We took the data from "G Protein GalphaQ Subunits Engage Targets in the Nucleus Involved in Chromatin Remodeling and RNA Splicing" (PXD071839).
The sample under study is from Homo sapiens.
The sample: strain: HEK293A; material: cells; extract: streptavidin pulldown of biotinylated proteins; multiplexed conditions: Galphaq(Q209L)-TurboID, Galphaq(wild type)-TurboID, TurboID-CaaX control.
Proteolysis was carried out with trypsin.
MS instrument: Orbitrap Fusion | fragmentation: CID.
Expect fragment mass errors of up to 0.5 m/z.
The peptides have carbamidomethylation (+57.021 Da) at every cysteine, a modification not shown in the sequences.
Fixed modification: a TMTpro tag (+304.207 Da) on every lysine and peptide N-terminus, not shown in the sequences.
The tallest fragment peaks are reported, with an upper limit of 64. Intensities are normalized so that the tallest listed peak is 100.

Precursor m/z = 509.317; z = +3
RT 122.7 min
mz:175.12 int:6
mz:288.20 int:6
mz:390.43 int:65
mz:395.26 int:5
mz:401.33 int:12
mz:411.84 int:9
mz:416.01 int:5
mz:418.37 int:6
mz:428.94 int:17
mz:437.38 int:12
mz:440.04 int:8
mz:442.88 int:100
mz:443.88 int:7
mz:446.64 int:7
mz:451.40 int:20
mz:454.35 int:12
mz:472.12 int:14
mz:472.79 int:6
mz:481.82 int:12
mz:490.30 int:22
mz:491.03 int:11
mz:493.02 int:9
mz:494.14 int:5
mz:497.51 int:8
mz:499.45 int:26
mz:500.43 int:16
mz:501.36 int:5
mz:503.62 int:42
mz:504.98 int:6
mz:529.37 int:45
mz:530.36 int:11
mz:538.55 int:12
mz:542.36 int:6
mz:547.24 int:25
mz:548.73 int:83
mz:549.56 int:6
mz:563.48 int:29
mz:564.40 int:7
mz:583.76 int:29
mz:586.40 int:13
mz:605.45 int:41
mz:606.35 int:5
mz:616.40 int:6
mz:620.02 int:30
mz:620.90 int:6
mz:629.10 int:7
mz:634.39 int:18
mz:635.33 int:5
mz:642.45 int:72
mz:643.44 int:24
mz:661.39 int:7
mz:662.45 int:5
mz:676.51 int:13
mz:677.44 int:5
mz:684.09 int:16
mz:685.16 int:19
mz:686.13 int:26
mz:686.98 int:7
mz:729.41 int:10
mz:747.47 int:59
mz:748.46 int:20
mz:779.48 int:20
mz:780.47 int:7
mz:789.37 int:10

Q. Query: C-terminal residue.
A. Arginine [R].

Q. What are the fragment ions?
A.
175.12,y1 +R
288.20,y2 +I
401.33,y3 +L
529.37,y4 +Q
642.45,y5 +L
779.48,y6 +H
390.43,y6²⁺
418.37,b1 +L
547.24,b2 +E
634.39,b3 +S
747.47,b4 +L
442.88,b5²⁺ +H
499.45,b6²⁺ +L
563.48,b7²⁺ +Q
620.02,b8²⁺ +L
676.51,b9²⁺ +I
616.40,b3-H2O
729.41,b4-H2O
490.30,y8²⁺ or b6-H2O²⁺
503.62,p-H2O³⁺
530.36,y4 M+1
635.33,b3 M+1
643.44,y5 M+1
748.46,b4 M+1
780.47,y6 M+1

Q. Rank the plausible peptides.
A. {"LESLHLQLIR": "99%"}

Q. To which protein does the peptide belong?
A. BEN domain-containing protein 3 (BEND3, Q5T5X7), residues 299 to 308.

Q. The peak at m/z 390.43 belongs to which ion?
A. The ion y6²⁺ gives the peak at m/z 390.43; it corresponds to the last 6 residues (HLQLIR), charge 2+.

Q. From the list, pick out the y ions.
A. y1, y2, y3, y4, y5 and y6.